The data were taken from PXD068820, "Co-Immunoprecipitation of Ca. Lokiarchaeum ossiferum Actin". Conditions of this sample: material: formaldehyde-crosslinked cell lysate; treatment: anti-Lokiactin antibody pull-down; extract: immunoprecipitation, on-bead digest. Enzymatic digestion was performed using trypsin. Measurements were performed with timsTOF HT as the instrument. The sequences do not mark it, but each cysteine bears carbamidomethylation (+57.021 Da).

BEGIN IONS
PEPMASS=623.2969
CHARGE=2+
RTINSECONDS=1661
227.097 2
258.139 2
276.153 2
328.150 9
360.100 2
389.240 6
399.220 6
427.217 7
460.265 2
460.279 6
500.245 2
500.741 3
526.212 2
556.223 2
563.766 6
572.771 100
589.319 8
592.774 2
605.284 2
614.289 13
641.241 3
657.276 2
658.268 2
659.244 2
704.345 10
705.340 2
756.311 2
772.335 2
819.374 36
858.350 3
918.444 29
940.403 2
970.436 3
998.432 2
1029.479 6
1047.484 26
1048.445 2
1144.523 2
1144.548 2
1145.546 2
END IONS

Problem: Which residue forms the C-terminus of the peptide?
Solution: The residue is lysine (K).

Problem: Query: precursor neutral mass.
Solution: From (m/z − 1.00728) × 2 we get 1244.579 Da.

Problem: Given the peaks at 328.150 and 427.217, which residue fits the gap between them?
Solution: The two peaks differ by 99.067; this matches valine (V), residue mass 99.068.

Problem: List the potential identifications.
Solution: {"TPEVDDEALEK": 0.99}

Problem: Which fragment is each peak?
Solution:
y10++	572.771
y7	819.374
y8	918.444
y9	1047.484
precursor-H2O++	614.289
y6	704.345
b3	328.150
y5	589.319
b4	427.217
y4	460.279
y3	389.240
y10-H2O++	563.766
y9-H2O	1029.479
b9	970.436
y2	276.153
b6	657.276
y10 isotope	1145.546
PEVDD internal	556.223
y10	1144.548

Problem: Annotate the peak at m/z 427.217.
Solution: Peak m/z 427.217 -> b4: the first 4 residues (TPEV), charge 1+.

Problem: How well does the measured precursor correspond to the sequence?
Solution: Computed m/z 623.2959, giving +1.6 ppm error.

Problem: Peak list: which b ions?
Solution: b3, b4, b6 and b9.

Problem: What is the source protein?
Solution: Beta-lactoglobulin (LGB, P02754, Bos taurus), residues 141 to 151.